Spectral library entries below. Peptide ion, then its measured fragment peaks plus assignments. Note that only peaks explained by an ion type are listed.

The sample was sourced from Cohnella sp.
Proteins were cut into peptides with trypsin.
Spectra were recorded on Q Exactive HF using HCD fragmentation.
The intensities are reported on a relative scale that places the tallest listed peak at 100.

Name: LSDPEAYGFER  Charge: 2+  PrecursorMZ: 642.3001
102.056 11 E immonium
136.076 100 Y immonium
173.129 70 a2+
175.119 17 y1+
183.114 11 b2-H2O+
199.109 10 int(PE-CO)
201.124 55 b2+
227.103 15 int(PE)
298.140 33 b3-H2O+
316.151 14 b3+
342.130 10 int(DPE)
484.727 66 y8++
508.253 30 y4+
671.315 37 y5+
742.352 41 y6+
871.398 17 y7+
968.448 83 y8+
1083.469 20 y9+
1170.497 16 y10+
Confidence: 99%

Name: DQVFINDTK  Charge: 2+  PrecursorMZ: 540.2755
101.072 8 Q immonium
120.081 26 F immonium
129.103 54 y1-H2O+
130.086 24 y1-NH3+
147.113 36 y1+
226.083 9 b2-H2O+
227.066 19 b2-NH3+
244.094 100 b2+
248.161 19 y2+
343.163 15 b3+
363.189 10 y3+
477.231 22 y4+
531.273 15 parent-H2O++
590.319 23 y5+
737.386 55 y6+
836.455 36 y7+
Confidence: 99%